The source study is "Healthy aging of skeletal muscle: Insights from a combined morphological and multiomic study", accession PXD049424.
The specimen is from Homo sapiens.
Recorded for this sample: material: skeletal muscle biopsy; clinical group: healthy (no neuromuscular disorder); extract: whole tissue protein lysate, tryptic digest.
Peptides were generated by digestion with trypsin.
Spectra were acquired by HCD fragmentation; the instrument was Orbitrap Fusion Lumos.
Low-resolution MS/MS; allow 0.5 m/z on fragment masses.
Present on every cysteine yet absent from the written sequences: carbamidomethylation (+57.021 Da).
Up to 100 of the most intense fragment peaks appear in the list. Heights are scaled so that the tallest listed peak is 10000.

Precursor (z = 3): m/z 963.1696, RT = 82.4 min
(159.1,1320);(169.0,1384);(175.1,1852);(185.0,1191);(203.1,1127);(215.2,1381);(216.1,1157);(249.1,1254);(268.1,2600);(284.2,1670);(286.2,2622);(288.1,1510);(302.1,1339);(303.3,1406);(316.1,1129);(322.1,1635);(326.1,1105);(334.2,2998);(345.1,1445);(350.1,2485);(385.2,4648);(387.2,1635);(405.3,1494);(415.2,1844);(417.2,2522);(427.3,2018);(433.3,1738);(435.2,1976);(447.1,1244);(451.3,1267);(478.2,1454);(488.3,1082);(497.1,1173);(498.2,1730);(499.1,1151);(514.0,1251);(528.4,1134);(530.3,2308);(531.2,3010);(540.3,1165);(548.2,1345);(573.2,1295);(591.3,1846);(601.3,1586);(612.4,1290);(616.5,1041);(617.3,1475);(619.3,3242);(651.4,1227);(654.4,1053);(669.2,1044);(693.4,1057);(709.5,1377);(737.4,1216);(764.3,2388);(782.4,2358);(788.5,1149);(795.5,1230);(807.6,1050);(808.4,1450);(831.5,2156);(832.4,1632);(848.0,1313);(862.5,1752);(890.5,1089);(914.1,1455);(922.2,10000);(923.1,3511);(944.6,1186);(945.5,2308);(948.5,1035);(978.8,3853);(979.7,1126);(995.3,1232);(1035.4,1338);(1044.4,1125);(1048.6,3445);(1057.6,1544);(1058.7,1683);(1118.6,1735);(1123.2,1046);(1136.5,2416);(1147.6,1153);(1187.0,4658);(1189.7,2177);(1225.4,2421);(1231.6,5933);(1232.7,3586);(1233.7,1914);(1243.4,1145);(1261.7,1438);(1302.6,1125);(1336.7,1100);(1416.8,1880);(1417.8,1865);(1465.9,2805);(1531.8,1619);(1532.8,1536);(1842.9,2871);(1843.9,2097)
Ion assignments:
- 175.1: y1 +R
- 303.3: y2 +K
- 531.2: y4 +VE
- 807.6: y6 +YI
- 1035.4: y8 +NN
- 1231.6: y10 +PV
- 616.5: y10(2+)
- 1302.6: y11 +A
- 1416.8: y13 +GG
- 1531.8: y14 +D
- 1842.9: y17 +PTI
- 922.2: y17(2+)
- 978.8: y18(2+) +I
- 1136.5: y20(2+) +WE
- 1187.0: y21(2+) +T
- 203.1: b2 +DS
- 302.1: b3 +V
- 617.3: b6 +TIT
- 286.2: y2-NH3
- 415.2: y3-NH3
- 185.0: b2-H2O
- 284.2: b3-H2O
- 385.2: b4-H2O
- 498.2: b5-H2O
- 488.3: a5
- 1243.4: b11 or y22(2+)
- 159.1: imm(W)
- 1232.7: y10+i
- 1417.8: y13+i
- 1532.8: y14+i
- 1843.9: y17+i
Putative IDs:
#1 DSVTITWEIPTIDGGAPVNNYIVEKR | firm
PTMs: none
Chemical formula: C129H203N33O42
Calculated monoisotopic mass: 2886.4763 Da
Precursor error: +3.7 ppm
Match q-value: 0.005
Protein: Titin (TTN, Q8WZ42)
Position in protein: 30479-30504
Species: Homo sapiens
Neutral mass: 2886.487 Da
Order not shown by the fragments: D1-S2, T4-I5, W7-E8, P10-I12, P17-V18, Y21-I22, V23-E24